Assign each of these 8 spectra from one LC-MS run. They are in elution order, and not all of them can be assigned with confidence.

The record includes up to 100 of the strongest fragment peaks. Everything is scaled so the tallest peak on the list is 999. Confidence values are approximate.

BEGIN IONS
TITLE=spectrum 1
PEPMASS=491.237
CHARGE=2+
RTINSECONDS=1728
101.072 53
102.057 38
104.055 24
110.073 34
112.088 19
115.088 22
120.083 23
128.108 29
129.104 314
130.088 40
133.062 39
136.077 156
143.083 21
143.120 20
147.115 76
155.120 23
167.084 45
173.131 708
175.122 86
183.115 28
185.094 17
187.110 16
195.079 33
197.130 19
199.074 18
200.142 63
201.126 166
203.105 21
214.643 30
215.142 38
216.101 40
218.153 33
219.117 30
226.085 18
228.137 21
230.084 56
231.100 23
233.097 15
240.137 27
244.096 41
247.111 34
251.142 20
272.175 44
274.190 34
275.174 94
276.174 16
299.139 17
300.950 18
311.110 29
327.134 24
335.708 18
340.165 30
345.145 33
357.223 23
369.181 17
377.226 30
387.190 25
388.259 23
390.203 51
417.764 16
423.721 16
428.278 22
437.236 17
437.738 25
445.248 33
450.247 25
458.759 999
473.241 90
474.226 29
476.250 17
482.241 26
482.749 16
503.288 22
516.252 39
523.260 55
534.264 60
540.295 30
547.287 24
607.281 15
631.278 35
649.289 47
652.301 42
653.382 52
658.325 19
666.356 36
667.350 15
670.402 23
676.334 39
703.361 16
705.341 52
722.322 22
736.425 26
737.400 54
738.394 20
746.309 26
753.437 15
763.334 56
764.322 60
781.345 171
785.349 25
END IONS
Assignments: 173.131 (a2+), 781.345 (y6+), 201.126 (b2+), 764.322 (y6-NH3+), 534.264 (EEKF internal), 763.334 (y6-H2O+), 523.260 (y4+), 652.301 (y5+), 133.062 (y1+), 102.057 (immonium E), 183.115 (b2-H2O+), 387.190 (EEK internal), 120.083 (immonium F), 369.181 (EEK-H2O internal)
Call: TVEEKFDN (prob. 65%); another sequence or form (prob. 35%)

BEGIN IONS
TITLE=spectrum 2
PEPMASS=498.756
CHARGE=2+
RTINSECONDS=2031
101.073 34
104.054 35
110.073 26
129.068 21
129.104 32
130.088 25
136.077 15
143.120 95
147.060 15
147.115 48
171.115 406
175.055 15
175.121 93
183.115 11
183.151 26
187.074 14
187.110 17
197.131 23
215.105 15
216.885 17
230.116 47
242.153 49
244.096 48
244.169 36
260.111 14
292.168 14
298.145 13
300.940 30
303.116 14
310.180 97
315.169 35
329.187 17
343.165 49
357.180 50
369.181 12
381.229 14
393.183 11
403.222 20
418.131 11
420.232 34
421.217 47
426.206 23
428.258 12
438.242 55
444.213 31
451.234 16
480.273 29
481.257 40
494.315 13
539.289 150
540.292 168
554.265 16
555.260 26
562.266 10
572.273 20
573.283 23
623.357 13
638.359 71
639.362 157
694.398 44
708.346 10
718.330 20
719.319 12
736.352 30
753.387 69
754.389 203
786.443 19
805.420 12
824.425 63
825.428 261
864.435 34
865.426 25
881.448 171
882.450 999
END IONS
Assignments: 147.115 (y1+), 694.398 (y6+), 244.169 (y2+), 104.054 (immonium M), 101.073 (immonium Q), 129.104 (y1-H2O+), 110.073 (immonium H), 130.088 (y1-NH3+), 403.222 (y7-NH3++), 147.060 (a1+), 175.055 (b1+), 303.116 (b2+), 381.229 (y3+), 623.357 (y5+), 494.315 (y4+)
Call: [Carbamyl]-MQAEIHPK (prob. 40%); another sequence or form (prob. 60%)

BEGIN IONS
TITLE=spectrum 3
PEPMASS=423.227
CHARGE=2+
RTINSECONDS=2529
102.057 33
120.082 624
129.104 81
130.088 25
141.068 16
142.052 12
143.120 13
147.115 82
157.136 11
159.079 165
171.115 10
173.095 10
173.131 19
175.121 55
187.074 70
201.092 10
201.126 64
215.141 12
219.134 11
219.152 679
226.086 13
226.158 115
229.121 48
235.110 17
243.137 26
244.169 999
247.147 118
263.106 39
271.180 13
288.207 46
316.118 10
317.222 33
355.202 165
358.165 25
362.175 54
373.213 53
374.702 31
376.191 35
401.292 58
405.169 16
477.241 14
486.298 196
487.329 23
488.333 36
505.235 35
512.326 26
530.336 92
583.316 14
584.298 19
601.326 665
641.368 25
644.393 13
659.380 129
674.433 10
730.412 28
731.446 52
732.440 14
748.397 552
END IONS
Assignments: 159.079 (a2+), 659.380 (y5+), 530.336 (y4+), 187.074 (b2+), 401.292 (y3+), 175.121 (y1+), 288.207 (y2+), 102.057 (immonium E), 730.412 (y6+), 512.326 (y4-H2O+), 641.368 (y5-H2O+), 271.180 (y2-NH3+), 316.118 (b3+)
Call: N[Deamidated]AEEILR (prob. 90%)

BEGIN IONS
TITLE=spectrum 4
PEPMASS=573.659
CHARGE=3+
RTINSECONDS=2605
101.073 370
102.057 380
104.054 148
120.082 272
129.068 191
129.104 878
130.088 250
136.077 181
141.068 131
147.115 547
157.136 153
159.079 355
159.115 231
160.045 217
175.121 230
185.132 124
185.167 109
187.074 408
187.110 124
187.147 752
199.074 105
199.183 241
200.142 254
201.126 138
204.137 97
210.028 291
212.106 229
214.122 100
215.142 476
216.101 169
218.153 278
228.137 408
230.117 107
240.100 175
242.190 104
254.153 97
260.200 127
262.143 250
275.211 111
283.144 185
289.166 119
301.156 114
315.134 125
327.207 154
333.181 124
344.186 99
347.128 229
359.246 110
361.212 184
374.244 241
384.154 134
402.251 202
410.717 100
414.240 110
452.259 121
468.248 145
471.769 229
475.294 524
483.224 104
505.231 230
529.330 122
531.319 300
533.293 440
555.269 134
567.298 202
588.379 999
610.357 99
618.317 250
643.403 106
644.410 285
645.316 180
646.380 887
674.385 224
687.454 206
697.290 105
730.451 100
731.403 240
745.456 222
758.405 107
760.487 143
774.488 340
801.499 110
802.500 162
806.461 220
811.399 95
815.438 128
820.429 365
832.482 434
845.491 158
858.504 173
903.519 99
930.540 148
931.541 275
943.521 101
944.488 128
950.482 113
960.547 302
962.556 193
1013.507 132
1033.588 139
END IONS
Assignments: 588.379 (y6+), 129.104 (y1-H2O+), 147.115 (y1+), 475.294 (y5+), 228.137 (GVA internal), 102.057 (immonium E), 101.073 (immonium Q), 774.488 (y8+), 960.547 (y10+), 218.153 (y2+), 200.142 (b2+), 130.088 (y1-NH3+), 374.244 (y4+), 159.115 (y3++), 471.769 (y10-H2O++), 687.454 (y7+), 201.126 (y2-NH3+), 1013.507 (b10-H2O+), 944.488 (b9+), 815.438 (b8+), 943.521 (y10-NH3+), 344.186 (TEL internal), 903.519 (y9+)
Call: AKSQTELGESVLTGVAK via the M+1 peak (prob. 99%)

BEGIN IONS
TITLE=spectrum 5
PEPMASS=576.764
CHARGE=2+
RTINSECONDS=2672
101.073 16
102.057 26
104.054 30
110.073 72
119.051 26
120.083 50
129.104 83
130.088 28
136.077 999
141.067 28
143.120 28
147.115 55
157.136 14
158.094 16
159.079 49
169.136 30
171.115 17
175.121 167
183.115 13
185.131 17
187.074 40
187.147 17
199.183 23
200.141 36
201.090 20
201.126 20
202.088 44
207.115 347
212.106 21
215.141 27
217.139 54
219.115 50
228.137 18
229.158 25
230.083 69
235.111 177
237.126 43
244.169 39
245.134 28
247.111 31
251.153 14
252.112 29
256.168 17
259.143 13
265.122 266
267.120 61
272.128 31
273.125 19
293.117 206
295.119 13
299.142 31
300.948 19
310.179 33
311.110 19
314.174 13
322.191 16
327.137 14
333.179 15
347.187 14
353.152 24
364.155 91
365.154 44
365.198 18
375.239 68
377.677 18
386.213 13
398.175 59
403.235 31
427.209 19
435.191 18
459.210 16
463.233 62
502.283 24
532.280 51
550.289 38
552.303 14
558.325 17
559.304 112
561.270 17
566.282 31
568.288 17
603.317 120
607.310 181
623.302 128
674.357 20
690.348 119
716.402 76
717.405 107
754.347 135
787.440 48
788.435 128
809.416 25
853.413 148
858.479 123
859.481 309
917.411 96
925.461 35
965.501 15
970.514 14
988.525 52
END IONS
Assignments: 136.077 (immonium Y), 207.115 (a2+), 607.310 (y5+), 235.111 (b2+), 175.121 (y1+), 853.413 (y7-CH4SO+), 754.347 (y6+), 690.348 (y6-CH4SO+), 917.411 (y7+), 398.175 (b3+), 532.280 (y4-H2O+), 120.083 (immonium F), 550.289 (y4+), 104.054 (immonium M), 427.209 (y7-CH4SO++), 377.677 (y6++), 158.094 (y1-NH3+), 459.210 (y7++), 322.191 (y2+)
Call: AYYM[Oxidation]GPMFR via the M+1 peak (prob. 85%); AYYMGPM[Oxidation]FR via the M+1 peak (prob. 15%)

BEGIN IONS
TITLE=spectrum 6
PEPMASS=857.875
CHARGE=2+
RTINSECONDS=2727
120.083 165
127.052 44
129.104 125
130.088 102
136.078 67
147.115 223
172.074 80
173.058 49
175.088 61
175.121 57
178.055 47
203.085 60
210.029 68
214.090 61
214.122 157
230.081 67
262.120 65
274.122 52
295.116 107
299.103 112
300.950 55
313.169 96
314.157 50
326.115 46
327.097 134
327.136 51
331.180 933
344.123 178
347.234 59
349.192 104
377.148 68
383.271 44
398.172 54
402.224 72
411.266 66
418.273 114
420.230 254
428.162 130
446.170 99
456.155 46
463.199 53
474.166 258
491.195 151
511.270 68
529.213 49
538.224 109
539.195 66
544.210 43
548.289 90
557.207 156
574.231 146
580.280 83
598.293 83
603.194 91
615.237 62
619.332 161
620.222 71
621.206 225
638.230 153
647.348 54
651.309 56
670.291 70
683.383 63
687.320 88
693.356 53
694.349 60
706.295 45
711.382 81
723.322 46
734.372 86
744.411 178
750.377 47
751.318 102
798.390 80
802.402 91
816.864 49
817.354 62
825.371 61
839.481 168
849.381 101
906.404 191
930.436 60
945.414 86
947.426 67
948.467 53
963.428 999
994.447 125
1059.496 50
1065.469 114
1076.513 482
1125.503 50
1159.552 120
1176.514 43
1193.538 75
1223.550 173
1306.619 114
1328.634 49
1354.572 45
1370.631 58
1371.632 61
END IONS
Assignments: 147.115 (y1+), 120.083 (immonium F), 214.122 (b2+), 994.447 (y8+), 129.104 (y1-H2O+), 538.224 (y4+), 130.088 (y1-NH3+), 751.318 (y12++), 651.309 (y5+), 1125.503 (y9+), 750.377 (y6+), 1354.572 (y11+), 1176.514 (y10-CH4SO+)
Call: VNFNDMN[Deamidated]EVIDEM[Oxidation]K (prob. 80%); another sequence or form (prob. 20%)

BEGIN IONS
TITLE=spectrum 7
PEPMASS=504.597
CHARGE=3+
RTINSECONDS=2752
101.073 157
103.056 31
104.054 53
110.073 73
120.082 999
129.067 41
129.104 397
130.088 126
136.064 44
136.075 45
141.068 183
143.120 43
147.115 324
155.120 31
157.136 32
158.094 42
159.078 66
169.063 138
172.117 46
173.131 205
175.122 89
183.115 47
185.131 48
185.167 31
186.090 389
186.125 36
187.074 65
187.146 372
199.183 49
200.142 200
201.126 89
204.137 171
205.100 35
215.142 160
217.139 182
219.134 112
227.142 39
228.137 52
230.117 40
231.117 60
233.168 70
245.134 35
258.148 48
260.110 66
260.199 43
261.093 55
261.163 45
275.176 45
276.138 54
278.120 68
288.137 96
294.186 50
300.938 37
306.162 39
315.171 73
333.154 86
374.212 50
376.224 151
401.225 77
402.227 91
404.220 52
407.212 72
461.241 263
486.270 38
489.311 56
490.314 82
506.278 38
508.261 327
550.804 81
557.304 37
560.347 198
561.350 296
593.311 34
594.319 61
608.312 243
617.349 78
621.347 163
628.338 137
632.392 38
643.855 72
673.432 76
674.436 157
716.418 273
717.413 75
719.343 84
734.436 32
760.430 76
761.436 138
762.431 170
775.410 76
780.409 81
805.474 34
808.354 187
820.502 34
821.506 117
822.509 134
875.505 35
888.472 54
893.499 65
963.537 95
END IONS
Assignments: 120.082 (immonium F), 129.104 (y1-H2O+), 147.115 (y1+), 461.241 (y5+), 608.312 (y6+), 204.137 (y2+), 101.073 (immonium Q), 169.063 (b2-H2O+), 628.338 (b6+), 130.088 (y1-NH3+), 719.343 (y7-NH3+), 775.410 (b7+), 315.171 (y3-H2O+), 159.078 (a2+), 187.074 (b2+), 276.138 (FGA internal), 404.220 (y4+), 306.162 (b6-NH3++), 557.304 (b5+), 186.125 (y2-H2O+)
Call: ADLKEAFQFGAEGK via the M+1 peak (prob. 99%)

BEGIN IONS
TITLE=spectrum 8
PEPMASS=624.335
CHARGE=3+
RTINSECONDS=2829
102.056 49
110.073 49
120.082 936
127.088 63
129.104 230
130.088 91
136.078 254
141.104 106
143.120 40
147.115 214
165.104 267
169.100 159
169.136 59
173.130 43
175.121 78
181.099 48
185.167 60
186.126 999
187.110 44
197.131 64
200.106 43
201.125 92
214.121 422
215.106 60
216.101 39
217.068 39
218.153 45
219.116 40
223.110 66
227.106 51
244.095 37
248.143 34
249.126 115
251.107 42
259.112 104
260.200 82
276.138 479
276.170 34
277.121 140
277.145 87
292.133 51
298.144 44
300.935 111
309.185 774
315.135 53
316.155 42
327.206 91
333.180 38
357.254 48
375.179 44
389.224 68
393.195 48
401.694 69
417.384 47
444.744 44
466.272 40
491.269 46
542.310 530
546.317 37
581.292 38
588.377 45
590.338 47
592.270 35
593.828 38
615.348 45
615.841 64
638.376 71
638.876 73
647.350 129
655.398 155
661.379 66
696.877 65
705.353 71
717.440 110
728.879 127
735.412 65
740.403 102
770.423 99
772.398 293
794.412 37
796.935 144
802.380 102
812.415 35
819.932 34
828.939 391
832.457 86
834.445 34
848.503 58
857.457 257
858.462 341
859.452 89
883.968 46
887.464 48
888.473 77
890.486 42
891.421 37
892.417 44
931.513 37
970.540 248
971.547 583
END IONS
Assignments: 186.126 (a2+), 214.121 (b2+), 828.939 (y14++), 772.398 (y13++), 136.078 (immonium Y), 129.104 (y1-H2O+), 147.115 (y1+), 796.935 (y14-CH4SO++), 647.350 (y11++), 728.879 (y12++), 130.088 (y1-NH3+), 327.206 (b3+), 260.200 (y2+), 389.224 (KIM[Oxidation] internal), 735.412 (y6+), 696.877 (y12-CH4SO++), 848.503 (y7+), 615.348 (y11-CH4SO++), 588.377 (y5+), 546.317 (y9++), 819.932 (y14-H2O++)
Call: NVLSYSDDKIM[Oxidation]SQLIK via the M+1 peak (prob. 99%)

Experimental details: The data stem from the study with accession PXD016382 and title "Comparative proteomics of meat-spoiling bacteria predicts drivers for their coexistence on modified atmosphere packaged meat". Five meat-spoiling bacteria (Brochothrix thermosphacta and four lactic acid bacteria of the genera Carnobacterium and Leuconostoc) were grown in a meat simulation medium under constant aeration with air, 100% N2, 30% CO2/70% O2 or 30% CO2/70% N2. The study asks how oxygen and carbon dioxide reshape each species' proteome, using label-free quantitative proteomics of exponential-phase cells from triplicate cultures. Enzyme: trypsin. Peptides were fragmented with HCD and the spectra were recorded on Q Exactive HF-X.